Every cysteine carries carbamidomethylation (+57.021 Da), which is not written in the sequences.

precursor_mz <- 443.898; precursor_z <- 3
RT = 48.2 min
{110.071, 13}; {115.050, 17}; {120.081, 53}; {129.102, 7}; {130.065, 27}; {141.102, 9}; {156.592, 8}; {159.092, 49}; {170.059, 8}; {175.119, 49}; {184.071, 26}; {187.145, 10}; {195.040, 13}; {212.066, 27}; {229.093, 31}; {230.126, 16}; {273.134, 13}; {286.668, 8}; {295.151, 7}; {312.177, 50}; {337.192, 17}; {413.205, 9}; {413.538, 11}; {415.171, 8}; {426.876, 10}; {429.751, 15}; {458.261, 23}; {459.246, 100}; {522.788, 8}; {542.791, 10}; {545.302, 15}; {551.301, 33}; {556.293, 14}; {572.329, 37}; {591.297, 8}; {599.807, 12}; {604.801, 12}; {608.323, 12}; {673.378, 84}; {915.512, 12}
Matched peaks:
mz,ion
459.246,y3
673.378,y5
120.081,imm(F)
312.177,y2
175.119,y1
159.092,imm(W)
572.329,y4
551.301,y7++
229.093,b2
212.066,b2-NH3
458.261,y6++
337.192,y5++
230.126,y3++
110.071,imm(H)
608.323,y8++
599.807,y8-NH3++
915.512,y6
542.791,y7-NH3++
156.592,y2++
286.668,y4++
415.171,b3
295.151,y2-NH3
Best candidate: NNWK(gg)TLFHR
Conf.: 0.99
Alternatives: none
Calculated mass: 1328.6738 Da
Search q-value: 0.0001
Measured neutral mass: 1328.672 Da
Order not fixed by the main ion series: none

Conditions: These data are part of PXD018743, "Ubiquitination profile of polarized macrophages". Sampled organism(s): Mus musculus. Sample details: material: macrophages; treatment: interleukin-4; extract: K-ε-GG ubiquitin remnant peptide enrichment. Proteins were digested with trypsin. The fragmentation method was HCD, and the measurements were made on Q Exactive.